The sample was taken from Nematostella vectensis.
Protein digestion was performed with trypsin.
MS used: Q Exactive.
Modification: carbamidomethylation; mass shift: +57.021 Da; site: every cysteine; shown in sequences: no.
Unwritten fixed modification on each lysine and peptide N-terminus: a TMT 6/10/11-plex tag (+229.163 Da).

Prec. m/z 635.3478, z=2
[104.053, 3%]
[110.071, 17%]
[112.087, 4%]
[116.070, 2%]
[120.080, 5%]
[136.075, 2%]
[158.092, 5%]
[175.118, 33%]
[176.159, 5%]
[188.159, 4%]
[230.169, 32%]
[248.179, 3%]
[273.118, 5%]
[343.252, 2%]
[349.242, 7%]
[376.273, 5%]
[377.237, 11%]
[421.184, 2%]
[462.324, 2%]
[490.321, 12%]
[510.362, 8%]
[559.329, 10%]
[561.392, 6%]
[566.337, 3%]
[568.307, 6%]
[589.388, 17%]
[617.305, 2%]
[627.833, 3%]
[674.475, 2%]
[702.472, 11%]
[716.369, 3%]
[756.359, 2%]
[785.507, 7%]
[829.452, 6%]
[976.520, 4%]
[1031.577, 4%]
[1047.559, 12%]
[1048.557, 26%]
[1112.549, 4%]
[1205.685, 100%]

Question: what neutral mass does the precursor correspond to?
It is 1268.681 Da, since (m/z − 1.00728) × 2 gives that value.

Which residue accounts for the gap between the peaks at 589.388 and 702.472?
The distance between the peaks is 113.084, which fits the residue mass of leucine or isoleucine (L/I), 113.084.

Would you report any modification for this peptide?
Yes, the peptide has oxidation on M5.

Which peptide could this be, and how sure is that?
FLVLM(ox)MDR 0.95

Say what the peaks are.
175.118	y1
230.169	cleaved tag
589.388	b3
490.321	b2
702.472	b4
377.237	b1
785.507	b5-64
349.242	a1
561.392	a3
829.452	y7-64
120.080	imm(F)
273.118	y2-17
158.092	y1-17
1031.577	b7-64
112.087	imm(R-17)
716.369	y6-64
104.053	imm(M)
617.305	y5-64
462.324	a2
421.184	y3
674.475	a4

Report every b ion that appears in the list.
b1, b2, b3 and b4.